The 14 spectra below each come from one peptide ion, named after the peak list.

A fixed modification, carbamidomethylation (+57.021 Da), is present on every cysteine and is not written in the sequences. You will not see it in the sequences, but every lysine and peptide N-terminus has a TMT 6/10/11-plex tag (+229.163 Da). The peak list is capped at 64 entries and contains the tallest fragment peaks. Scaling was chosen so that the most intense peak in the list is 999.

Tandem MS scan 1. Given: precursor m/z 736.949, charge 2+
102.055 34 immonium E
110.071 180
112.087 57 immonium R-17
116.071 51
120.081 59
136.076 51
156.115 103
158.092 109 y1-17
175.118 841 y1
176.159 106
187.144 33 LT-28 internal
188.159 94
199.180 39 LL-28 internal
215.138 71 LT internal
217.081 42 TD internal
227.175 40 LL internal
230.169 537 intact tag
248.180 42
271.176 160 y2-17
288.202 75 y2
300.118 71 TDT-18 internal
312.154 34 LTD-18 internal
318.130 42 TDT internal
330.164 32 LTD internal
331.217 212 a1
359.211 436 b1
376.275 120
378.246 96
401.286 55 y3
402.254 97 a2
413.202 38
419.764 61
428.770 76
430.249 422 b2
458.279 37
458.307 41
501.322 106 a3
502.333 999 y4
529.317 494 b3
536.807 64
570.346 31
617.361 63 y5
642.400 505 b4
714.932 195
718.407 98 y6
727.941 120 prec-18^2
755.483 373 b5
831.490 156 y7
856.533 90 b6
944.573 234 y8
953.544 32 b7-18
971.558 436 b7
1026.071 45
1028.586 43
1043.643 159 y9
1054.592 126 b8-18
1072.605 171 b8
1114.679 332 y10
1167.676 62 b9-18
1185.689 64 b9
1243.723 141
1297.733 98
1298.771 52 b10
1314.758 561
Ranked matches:
#1 EAVLLTDTLLR	very high
PTMs: only the fixed ones; Intensity explained: 78%; Order not shown by the fragments: none

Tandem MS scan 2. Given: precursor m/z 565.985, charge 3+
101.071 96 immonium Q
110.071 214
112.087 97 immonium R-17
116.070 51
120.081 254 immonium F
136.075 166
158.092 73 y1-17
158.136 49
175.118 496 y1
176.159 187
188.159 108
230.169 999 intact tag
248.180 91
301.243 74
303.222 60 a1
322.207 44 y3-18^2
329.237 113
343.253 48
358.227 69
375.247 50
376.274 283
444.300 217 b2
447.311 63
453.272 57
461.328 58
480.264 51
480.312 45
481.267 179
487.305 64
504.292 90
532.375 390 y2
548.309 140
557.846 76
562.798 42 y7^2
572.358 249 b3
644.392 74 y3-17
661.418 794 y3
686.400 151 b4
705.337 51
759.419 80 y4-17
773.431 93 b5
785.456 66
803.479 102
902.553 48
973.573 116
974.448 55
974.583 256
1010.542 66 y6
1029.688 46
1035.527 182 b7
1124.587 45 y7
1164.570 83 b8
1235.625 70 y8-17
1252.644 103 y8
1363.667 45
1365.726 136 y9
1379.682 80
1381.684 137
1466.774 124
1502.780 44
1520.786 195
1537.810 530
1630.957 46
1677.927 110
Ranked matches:
#1 TIQNSFDEKR	very high
PTMs: only the fixed ones; Intensity explained: 53%; Order not shown by the fragments: F6-D7

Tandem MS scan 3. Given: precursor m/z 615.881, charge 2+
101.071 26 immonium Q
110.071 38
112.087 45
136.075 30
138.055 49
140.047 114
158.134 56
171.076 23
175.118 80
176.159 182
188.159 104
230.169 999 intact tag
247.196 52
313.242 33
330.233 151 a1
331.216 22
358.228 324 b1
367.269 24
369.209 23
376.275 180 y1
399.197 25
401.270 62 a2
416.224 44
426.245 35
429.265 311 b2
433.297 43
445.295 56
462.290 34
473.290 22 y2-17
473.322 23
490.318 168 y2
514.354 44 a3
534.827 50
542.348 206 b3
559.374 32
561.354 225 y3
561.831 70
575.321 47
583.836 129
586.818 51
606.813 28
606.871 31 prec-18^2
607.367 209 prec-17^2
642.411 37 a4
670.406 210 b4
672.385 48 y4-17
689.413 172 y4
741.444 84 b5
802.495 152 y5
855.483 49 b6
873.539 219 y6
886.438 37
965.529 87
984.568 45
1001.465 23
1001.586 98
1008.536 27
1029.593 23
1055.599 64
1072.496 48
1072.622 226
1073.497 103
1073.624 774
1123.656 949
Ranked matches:
#1 QALQANK	very high
PTMs: only the fixed ones; Intensity explained: 49%; Order not shown by the fragments: none

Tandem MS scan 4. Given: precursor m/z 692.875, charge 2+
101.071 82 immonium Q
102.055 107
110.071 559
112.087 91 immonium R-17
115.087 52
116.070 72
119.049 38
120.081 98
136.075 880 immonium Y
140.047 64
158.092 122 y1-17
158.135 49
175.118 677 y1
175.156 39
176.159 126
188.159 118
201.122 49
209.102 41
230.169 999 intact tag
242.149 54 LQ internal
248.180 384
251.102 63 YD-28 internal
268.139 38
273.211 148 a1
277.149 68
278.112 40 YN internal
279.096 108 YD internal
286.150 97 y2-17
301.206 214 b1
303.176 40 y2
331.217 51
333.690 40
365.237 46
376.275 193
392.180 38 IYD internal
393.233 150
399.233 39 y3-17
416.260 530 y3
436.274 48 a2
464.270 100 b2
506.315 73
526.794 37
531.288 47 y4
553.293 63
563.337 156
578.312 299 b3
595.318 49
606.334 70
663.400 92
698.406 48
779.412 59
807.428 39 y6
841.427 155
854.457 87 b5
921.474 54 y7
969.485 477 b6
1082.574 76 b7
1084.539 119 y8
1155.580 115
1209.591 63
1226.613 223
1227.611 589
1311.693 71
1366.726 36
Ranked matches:
#1 AYNIYDLQR	very high
PTMs: only the fixed ones; Intensity explained: 57%; Order not shown by the fragments: I4-Y5

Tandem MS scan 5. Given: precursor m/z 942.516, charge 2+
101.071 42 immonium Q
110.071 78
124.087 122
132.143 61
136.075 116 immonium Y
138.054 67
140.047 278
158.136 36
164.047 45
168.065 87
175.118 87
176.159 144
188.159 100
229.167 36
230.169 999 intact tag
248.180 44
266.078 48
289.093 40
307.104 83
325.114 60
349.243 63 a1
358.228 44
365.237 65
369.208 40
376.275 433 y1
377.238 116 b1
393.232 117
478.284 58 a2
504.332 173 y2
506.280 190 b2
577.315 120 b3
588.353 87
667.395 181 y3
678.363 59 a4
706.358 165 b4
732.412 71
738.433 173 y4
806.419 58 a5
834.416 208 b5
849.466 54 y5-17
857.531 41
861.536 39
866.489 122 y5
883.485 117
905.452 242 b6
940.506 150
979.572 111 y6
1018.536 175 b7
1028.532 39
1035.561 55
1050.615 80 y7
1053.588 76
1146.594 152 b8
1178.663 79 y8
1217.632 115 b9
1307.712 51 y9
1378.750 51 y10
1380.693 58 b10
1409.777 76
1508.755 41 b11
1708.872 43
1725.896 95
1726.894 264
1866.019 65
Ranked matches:
#1 FEAEQALQAYQK	very high
PTMs: only the fixed ones; Intensity explained: 61%; Order not shown by the fragments: none

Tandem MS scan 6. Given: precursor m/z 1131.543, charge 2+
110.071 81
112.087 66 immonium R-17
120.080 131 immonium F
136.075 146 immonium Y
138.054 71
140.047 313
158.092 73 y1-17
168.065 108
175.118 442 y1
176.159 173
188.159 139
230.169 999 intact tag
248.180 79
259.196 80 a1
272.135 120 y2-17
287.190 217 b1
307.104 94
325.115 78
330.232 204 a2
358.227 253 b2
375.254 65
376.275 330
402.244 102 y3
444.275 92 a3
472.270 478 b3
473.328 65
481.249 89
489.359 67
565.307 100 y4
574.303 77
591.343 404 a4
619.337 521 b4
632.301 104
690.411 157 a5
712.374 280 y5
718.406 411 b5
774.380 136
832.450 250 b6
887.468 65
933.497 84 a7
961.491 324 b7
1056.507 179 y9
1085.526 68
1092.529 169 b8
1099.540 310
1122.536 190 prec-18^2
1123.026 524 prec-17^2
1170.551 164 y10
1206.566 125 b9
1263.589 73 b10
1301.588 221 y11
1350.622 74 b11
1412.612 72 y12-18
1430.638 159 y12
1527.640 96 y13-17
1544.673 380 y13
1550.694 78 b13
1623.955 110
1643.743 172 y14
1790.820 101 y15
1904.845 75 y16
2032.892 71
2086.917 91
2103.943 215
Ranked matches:
#1 GANFVNEMNGSAEFYLNR	very high
PTMs: only the fixed ones; Intensity explained: 75%; Order not shown by the fragments: A12-E13, L16-N17

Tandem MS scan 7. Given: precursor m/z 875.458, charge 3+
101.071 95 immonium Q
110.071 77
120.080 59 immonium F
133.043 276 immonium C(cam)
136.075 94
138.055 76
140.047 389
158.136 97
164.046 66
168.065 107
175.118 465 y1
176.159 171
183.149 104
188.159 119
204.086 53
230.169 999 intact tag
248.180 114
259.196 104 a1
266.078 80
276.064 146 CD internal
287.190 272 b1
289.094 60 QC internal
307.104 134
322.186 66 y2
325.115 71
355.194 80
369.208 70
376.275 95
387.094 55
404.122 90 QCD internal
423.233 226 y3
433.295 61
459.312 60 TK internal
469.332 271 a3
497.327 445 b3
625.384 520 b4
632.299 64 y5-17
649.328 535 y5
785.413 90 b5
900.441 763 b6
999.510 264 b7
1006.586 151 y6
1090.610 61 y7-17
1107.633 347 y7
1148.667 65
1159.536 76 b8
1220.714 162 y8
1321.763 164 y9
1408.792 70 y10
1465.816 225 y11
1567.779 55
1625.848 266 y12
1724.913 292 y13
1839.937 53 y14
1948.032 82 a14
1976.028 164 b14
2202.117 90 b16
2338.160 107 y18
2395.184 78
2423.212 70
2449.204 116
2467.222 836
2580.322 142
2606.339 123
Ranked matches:
#1 GPIQCDVCGSTITKPETFR	very high
PTMs: only the fixed ones; Intensity explained: 69%; Order not shown by the fragments: P2-I3, P15-E16

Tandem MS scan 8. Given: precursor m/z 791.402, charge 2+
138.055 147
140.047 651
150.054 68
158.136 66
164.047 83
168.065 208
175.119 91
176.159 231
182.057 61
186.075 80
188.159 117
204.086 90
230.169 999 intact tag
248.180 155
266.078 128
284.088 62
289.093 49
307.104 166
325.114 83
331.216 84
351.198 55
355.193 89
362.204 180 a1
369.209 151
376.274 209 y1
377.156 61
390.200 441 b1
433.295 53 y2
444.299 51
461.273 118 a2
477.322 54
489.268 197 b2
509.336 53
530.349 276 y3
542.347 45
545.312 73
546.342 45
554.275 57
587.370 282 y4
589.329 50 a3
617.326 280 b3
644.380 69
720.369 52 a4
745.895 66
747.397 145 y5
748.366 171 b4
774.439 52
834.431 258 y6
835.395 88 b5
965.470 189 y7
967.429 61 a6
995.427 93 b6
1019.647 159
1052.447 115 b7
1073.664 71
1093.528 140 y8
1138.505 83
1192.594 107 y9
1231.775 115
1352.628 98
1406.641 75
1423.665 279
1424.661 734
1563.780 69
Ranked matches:
#1 CVQMSCGPGK	very high
PTMs: only the fixed ones; Intensity explained: 46%; Order not shown by the fragments: none

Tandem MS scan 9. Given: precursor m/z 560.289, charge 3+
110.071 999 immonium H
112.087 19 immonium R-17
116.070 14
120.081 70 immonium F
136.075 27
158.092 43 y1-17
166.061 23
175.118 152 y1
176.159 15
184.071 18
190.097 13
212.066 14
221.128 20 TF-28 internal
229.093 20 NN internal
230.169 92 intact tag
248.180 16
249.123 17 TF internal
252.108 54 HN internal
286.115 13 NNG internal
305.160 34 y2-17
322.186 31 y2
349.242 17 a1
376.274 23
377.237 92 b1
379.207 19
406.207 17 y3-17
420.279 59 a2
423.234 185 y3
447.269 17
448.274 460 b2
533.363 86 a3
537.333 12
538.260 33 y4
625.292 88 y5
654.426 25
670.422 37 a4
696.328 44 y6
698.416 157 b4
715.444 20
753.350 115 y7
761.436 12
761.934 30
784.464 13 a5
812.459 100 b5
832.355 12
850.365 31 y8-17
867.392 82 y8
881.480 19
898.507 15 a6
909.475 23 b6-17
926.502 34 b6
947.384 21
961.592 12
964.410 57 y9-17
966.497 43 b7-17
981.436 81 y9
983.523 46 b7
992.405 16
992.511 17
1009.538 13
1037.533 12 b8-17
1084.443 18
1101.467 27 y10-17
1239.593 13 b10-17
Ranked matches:
#1 FAIHNNGASDTFR	very high
PTMs: only the fixed ones; Intensity explained: 89%; Order not shown by the fragments: I3-H4

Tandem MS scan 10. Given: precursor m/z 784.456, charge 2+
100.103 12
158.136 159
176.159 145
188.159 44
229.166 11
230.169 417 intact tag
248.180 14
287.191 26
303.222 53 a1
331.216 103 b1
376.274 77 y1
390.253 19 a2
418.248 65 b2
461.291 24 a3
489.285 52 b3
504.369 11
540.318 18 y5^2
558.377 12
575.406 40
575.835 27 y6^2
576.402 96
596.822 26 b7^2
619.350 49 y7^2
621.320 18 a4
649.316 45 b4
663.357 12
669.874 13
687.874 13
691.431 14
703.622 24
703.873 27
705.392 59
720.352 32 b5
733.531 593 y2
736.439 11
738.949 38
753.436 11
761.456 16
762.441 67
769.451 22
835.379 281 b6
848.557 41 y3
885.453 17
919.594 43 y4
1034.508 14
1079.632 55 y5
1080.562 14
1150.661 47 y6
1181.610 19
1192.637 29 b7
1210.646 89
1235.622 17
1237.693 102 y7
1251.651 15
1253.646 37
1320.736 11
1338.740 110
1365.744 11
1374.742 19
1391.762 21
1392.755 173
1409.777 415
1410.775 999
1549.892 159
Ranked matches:
#1 TSACADKK	very high
PTMs: only the fixed ones; Intensity explained: 42%; Order not shown by the fragments: none

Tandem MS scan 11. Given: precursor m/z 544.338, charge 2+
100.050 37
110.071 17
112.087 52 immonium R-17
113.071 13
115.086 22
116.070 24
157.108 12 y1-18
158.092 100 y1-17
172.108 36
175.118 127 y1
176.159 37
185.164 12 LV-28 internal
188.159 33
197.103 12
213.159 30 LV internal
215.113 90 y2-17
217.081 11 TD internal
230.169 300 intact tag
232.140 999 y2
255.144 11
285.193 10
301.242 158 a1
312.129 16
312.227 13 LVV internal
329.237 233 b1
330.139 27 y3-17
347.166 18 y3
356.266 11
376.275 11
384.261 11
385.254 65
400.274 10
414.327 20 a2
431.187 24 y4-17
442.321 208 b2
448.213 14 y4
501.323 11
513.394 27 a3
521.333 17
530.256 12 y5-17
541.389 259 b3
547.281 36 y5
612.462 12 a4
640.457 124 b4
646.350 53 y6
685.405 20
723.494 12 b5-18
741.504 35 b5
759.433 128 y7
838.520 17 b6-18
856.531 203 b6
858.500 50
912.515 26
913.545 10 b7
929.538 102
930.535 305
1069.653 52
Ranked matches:
#1 VLVVTDGR	very high
PTMs: only the fixed ones; Intensity explained: 78%; Order not shown by the fragments: none

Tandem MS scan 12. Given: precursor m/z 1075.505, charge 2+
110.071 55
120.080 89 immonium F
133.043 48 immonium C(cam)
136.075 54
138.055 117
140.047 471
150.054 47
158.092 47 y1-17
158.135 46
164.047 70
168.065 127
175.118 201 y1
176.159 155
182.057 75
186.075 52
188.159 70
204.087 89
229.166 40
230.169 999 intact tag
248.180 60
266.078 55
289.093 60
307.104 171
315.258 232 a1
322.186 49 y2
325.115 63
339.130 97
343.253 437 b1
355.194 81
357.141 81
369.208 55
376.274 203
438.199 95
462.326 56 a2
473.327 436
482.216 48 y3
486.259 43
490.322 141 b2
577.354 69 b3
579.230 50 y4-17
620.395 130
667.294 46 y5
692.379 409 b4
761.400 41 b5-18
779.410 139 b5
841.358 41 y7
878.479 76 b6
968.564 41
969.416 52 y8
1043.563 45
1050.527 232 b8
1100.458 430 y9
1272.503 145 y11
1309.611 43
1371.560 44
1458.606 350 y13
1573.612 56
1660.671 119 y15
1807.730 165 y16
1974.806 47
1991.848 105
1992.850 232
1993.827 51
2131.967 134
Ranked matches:
#1 LFSDSVGDMQSSANCFR	high
PTMs: only the fixed ones; Intensity explained: 55%; Order not shown by the fragments: G7-D8, A13-N14

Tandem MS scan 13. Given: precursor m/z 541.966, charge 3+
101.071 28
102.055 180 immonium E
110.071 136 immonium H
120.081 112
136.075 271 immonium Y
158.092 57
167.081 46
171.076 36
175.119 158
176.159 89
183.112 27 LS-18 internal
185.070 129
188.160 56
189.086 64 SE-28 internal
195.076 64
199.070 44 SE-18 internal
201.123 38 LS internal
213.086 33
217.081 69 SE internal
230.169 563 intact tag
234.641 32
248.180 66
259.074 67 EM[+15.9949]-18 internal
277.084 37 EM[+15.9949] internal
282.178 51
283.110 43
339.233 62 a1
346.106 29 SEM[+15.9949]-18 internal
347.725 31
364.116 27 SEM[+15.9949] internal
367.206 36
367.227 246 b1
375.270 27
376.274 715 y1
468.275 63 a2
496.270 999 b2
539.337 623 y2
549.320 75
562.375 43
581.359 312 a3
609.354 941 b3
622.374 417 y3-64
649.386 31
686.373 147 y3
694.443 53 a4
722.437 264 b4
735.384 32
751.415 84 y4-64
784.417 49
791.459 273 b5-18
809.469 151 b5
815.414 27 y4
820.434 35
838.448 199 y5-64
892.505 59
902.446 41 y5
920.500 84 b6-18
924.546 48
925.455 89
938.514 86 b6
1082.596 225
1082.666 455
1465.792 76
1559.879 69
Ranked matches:
#1 HELLSEM[+15.9949]YK	very high
PTMs: oxidation on M7; Intensity explained: 76%; Order not shown by the fragments: none

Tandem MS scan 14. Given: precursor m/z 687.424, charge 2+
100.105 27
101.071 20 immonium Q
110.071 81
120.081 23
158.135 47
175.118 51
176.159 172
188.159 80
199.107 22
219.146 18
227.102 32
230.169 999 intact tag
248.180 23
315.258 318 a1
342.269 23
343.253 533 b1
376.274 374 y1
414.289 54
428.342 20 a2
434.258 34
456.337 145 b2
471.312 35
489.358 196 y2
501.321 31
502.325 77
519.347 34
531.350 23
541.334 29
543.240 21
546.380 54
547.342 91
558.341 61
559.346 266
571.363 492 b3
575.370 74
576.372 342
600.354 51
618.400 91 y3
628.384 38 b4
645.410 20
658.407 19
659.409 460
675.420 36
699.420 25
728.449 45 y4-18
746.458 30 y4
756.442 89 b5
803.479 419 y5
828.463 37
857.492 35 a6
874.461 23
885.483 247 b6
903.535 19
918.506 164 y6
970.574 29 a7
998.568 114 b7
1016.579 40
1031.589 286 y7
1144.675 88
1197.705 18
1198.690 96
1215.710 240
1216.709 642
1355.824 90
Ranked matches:
#1 ILDGQEIK	very high
PTMs: only the fixed ones; Intensity explained: 56%; Order not shown by the fragments: none

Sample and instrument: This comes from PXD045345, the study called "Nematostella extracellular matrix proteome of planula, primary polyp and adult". Sampled organism(s): Nematostella vectensis. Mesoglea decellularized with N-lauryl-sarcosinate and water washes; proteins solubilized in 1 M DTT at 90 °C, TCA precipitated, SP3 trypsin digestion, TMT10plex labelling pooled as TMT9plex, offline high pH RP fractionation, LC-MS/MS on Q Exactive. Proteolytic enzyme: trypsin. The data come from Q Exactive.